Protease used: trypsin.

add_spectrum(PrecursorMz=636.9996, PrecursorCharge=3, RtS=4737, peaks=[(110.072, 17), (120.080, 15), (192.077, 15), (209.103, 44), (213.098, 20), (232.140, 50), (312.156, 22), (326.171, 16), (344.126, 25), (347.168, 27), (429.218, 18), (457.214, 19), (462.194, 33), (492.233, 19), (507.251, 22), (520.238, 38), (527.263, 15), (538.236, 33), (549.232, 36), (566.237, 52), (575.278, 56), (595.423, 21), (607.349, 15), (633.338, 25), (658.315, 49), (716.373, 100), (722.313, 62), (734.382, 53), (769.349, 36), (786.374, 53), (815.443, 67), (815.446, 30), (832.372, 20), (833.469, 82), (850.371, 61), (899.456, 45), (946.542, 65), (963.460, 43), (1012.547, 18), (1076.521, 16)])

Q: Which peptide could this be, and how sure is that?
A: AHPDVLTVLLQM(+15.99)LDDGR
Est. probability: 0.99
Runners-up: none in contention

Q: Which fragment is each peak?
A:
| m/z | ion |
|---|---|
| 110.072 | H immonium |
| 209.103 | b2 |
| 232.140 | y2 |
| 312.156 | int. PDV |
| 347.168 | y3 |
| 462.194 | y4 |
| 575.278 | y5 |
| 633.338 | b6 |
| 658.315 | y6-CH4SO |
| 716.373 | b7-H2O |
| 722.313 | y6 |
| 734.382 | b7 |
| 786.374 | y7-CH4SO |
| 815.443 | b8-H2O |
| 850.371 | y7 |
| 899.456 | y8-CH4SO |
| 946.542 | b9 |
| 963.460 | y8 |
| 1012.547 | y9-CH4SO |

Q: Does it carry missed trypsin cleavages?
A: Missed cleavages: none.

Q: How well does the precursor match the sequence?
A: The calculated m/z is 636.9998, so the error is -0.3 ppm.